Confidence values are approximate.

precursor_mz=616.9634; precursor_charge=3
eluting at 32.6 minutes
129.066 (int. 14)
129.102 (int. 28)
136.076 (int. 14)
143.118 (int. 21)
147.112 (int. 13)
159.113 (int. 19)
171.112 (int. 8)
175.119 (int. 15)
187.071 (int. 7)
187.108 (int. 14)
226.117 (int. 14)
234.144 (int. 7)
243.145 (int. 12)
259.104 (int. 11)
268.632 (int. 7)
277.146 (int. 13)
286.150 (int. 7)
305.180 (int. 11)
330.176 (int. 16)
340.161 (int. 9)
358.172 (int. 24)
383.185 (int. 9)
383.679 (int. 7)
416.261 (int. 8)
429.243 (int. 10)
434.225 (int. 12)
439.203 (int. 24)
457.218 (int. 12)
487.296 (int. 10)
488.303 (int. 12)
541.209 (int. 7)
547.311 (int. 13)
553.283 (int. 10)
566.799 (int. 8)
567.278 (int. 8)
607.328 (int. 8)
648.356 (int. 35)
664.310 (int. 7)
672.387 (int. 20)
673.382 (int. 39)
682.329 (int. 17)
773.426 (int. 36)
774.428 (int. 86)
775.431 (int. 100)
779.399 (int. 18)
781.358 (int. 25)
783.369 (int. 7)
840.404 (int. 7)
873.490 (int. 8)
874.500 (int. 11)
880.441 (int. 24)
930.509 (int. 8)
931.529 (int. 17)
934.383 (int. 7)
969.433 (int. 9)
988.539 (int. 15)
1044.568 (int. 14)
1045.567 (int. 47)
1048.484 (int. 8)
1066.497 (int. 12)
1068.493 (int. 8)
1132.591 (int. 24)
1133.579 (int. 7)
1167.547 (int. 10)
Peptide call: EGRNPQTGETMTIEASK (high)
Mods: none; Chemical formula: C74H125N23O30S; Monoisotopic mass: 1847.8683 Da; Matched intensity: 29%; Cleavages seen: 13 of 16; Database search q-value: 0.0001; Precursor neutral mass: 1847.868 Da; Order not fixed by the main ion series: E1-G2, R3-N4, P5-Q6
Explained peaks:
129.066 (int. 14) [?]
129.102 (int. 28) [y1-H2O+]
136.076 (int. 14) [?]
143.118 (int. 21) [?]
147.112 (int. 13) [y1+]
159.113 (int. 19) [?]
171.112 (int. 8) [?]
175.119 (int. 15) [?]
187.071 (int. 7) [b2+]
187.108 (int. 14) [?]
226.117 (int. 14) [?]
234.144 (int. 7) [y2+]
243.145 (int. 12) [?]
259.104 (int. 11) [?]
268.632 (int. 7) [b5-H2O++]
277.146 (int. 13) [?]
286.150 (int. 7) [?]
305.180 (int. 11) [y3+]
330.176 (int. 16) [?]
340.161 (int. 9) [internal NPQ]
358.172 (int. 24) [?]
383.185 (int. 9) [b7-H2O++]
383.679 (int. 7) [b7-NH3++]
416.261 (int. 8) [?]
429.243 (int. 10) [?]
434.225 (int. 12) [y4+]
439.203 (int. 24) [b4-H2O+]
457.218 (int. 12) [b4+]
487.296 (int. 10) [?]
488.303 (int. 12) [?]
541.209 (int. 7) [?]
547.311 (int. 13) [y5+]
553.283 (int. 10) [?]
566.799 (int. 8) [?]
567.278 (int. 8) [?]
607.328 (int. 8) [?]
648.356 (int. 35) [y6+]
664.310 (int. 7) [b6-H2O+]
672.387 (int. 20) [?]
673.382 (int. 39) [?]
682.329 (int. 17) [b6+]
773.426 (int. 36) [?]
774.428 (int. 86) [?]
775.431 (int. 100) [?]
779.399 (int. 18) [y7+]
781.358 (int. 25) [?]
783.369 (int. 7) [b7+]
840.404 (int. 7) [b8+]
873.490 (int. 8) [?]
874.500 (int. 11) [?]
880.441 (int. 24) [y8+]
930.509 (int. 8) [?]
931.529 (int. 17) [?]
934.383 (int. 7) [?]
969.433 (int. 9) [b9+]
988.539 (int. 15) [?]
1044.568 (int. 14) [?]
1045.567 (int. 47) [?]
1048.484 (int. 8) [y10-H2O+]
1066.497 (int. 12) [y10+]
1068.493 (int. 8) [?]
1132.591 (int. 24) [?]
1133.579 (int. 7) [?]
1167.547 (int. 10) [y11+]

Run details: Digestion: trypsin.